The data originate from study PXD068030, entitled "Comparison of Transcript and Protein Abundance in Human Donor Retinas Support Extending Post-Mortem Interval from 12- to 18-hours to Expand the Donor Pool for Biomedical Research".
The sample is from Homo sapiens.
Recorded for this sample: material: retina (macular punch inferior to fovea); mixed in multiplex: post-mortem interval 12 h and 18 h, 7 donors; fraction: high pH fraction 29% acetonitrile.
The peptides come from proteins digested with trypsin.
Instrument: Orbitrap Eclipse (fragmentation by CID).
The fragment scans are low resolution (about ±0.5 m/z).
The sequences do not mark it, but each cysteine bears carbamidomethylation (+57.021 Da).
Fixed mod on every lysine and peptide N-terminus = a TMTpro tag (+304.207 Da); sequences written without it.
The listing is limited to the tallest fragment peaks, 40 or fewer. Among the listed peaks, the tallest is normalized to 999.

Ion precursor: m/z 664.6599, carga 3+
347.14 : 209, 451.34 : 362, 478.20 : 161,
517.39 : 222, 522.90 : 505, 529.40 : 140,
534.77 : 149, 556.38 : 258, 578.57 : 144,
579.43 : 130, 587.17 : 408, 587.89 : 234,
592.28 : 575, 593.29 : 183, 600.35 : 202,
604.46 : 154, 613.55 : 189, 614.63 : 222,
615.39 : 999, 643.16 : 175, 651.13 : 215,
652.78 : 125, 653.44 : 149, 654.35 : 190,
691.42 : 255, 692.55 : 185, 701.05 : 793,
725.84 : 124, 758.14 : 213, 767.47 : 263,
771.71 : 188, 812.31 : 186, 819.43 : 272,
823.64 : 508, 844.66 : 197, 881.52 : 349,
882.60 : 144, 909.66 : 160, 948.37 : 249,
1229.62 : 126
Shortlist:
* AMFINYEQVNMGDR, very strong
Modified residues: only the fixed ones
Measured neutral mass: 1990.958 Da
Stretches of unproven order: A1-F3, G12-D13
Explained peaks: y3 347.14 | y4 478.20 | b6²⁺ 522.90 | y9²⁺ 556.38 | b7-H2O²⁺ 578.57 | b7²⁺ 587.17 | y5 592.28 | y5+i 593.29 | y10-H2O²⁺ 604.46 | y10²⁺ 613.55 | b3 654.35 | y6 691.42 | b9²⁺ 701.05 | b10²⁺ 758.14 | b4 767.47 | y7 819.43 | b11²⁺ 823.64 | b5 881.52 | b5+i 882.60 | b13²⁺ 909.66 | y8 948.37